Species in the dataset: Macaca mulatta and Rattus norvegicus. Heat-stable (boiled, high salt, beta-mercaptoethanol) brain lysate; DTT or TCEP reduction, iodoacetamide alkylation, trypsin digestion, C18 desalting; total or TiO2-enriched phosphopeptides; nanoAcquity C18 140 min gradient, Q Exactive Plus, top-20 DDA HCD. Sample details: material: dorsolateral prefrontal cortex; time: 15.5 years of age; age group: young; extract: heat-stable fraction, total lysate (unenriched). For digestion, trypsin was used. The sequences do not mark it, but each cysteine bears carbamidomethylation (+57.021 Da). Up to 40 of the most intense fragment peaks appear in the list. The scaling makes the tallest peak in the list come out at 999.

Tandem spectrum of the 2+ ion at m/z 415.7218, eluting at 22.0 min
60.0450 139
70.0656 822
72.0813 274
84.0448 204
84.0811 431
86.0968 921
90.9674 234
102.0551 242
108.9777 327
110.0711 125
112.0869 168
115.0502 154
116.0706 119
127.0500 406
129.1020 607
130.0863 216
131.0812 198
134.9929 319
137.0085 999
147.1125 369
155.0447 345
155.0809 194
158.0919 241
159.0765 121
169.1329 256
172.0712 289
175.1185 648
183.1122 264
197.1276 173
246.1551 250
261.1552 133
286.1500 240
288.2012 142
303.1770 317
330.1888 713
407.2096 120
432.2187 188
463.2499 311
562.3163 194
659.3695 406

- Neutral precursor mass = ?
  Mass (neutral) 829.429 Da, computed as (m/z − 1.00728) × 2.

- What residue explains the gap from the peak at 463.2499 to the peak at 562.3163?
  The spacing of 99.0664 matches valine (V), whose residue mass is 99.0684.

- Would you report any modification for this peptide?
  No, none.

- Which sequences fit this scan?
  GNPVNTTK (99%)

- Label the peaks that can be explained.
  70.0656 = immonium P, 72.0813 = immonium V, 84.0811 = immonium K-NH3, 129.1020 = y1-H2O, 130.0863 = y1-NH3, 147.1125 = y1, 155.0447 = b2-NH3, 172.0712 = b2, 330.1888 = y6^2+, 407.2096 = prec-NH3^2+, 463.2499 = y4, 562.3163 = y5, 659.3695 = y6

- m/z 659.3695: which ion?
  At m/z 659.3695 the ion is y6, which denotes the last 6 residues (PVNTTK), charge 1+.

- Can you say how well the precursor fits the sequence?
  The computed m/z is 415.7220; the error is therefore -0.4 ppm.